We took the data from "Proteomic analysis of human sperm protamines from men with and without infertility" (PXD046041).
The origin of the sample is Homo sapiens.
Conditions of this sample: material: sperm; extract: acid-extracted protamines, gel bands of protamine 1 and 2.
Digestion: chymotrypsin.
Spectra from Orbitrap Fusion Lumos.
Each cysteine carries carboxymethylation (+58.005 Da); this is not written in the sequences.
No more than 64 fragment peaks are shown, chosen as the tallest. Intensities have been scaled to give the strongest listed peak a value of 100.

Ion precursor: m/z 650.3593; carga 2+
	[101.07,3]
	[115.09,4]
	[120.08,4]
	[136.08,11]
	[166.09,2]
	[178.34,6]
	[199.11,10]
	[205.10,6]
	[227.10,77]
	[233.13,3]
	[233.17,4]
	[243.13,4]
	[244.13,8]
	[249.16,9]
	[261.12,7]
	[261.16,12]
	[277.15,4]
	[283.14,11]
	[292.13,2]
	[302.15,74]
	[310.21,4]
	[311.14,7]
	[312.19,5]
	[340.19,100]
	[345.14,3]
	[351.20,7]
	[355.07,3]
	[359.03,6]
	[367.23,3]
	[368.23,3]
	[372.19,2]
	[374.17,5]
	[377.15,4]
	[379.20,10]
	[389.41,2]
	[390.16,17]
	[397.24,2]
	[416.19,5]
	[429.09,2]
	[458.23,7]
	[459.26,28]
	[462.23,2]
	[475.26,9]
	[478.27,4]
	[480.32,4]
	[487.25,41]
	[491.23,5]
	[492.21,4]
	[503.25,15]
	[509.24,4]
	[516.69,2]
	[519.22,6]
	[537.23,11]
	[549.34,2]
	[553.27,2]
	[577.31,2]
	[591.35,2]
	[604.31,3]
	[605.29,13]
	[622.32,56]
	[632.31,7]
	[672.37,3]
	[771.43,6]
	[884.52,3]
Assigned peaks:
101.07,immonium Q
136.08,immonium Y
205.10,y_1
249.16,a_2
277.15,b_2
302.15,y_2
416.19,y_3
462.23,b_4
672.37,b_6
771.43,b_7
884.52,b_8
ID: LYQGPIVLNPW
Chance of being right: 0.99
Other possibilities: -
Mods: none
Chemical formula: C64H94N14O15
Calculated mass: 1298.7023 Da
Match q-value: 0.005
Order not shown by the fragments: L1-Y2, Q3-G4, P5-I6